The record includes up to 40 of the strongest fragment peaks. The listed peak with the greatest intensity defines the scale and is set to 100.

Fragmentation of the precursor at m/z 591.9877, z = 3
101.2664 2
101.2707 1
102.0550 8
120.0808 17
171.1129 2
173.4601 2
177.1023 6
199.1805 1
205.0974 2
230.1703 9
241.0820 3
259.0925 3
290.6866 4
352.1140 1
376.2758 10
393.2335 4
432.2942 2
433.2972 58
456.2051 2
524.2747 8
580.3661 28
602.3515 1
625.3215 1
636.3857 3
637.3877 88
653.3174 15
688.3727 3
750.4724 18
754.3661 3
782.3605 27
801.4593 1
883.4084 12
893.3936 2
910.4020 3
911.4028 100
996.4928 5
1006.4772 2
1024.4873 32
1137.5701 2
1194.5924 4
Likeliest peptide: [+229.1629]-YMEEEILGFGK[+229.1629] [confident, 99%]
Theoretical neutral mass: 1772.9425 Da
Mass error: -0.7 ppm
Matched intensity: 96%
Protein: Acrosin-binding protein (ACRBP, Q8NEB7)
Location: 348-358
Residues the ladder does not order: none
Peak assignments: 911.4028 -> b5, 637.3877 -> y4, 433.2972 -> y2, 1024.4873 -> b6, 580.3661 -> y3, 782.3605 -> b4, 750.4724 -> y5, 120.0808 -> imm F, 653.3174 -> b3, 883.4084 -> a5, 376.2758 -> y1, 230.1703 -> whole tag, 524.2747 -> b2, 102.0550 -> imm E, 177.1023 -> int GF-CO, 996.4928 -> a6, 393.2335 -> b1, 1194.5924 -> b8, 290.6866 -> y3++, 259.0925 -> int EE, 754.3661 -> a4, 241.0820 -> int EE-H2O, 1137.5701 -> b7, 1006.4772 -> b6-H2O, 893.3936 -> b5-H2O, 205.0974 -> int GF, 171.1129 -> int LG, 625.3215 -> a3

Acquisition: This one is from Homo sapiens. The sample: material: sperm from semen; clinical group: normal. The sample was digested using trypsin. The instrument was Orbitrap Fusion, and the fragmentation method was HCD.